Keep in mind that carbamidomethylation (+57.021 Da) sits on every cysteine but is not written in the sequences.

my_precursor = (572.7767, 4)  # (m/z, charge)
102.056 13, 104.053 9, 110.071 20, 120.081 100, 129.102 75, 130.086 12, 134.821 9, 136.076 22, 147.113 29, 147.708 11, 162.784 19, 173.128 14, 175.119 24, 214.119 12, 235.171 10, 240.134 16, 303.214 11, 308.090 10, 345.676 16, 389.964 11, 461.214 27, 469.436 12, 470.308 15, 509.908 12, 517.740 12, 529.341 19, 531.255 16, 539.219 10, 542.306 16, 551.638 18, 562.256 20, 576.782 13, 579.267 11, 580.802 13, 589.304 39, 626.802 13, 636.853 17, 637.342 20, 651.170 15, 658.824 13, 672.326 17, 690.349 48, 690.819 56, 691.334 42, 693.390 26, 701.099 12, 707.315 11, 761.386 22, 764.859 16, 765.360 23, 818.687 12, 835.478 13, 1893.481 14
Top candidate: M[Oxidation]KGDYHRYLAEFATGNDRK (confidence 90%)
Modifications: oxidation on M1
Cleavages seen: 6 of 18
Protein match: 14-3-3 protein epsilon (YWHAE, P62258)
Position in protein: 124-142
Observed mass: 2287.078 Da
Order taken from the database: M1-E11, G15-D17
Peaks accounted for: 120.081 = immonium F; 129.102 = y1-H2O; 690.819 = b11 2+; 690.349 = y6; 589.304 = y5; 147.113 = y1; 761.386 = y7; 136.076 = immonium Y; 110.071 = immonium H; 345.676 = y6 2+; 102.056 = immonium E; 130.086 = y1-NH3; 509.908 = b12 3+; 303.214 = y2; 104.053 = immonium M

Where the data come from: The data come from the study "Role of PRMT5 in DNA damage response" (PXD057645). Organism(s): Homo sapiens. The sample: treatment: untreated. enzyme=trypsin. Tandem mass spectra were obtained on Orbitrap Exploris 240 by means of HCD fragmentation.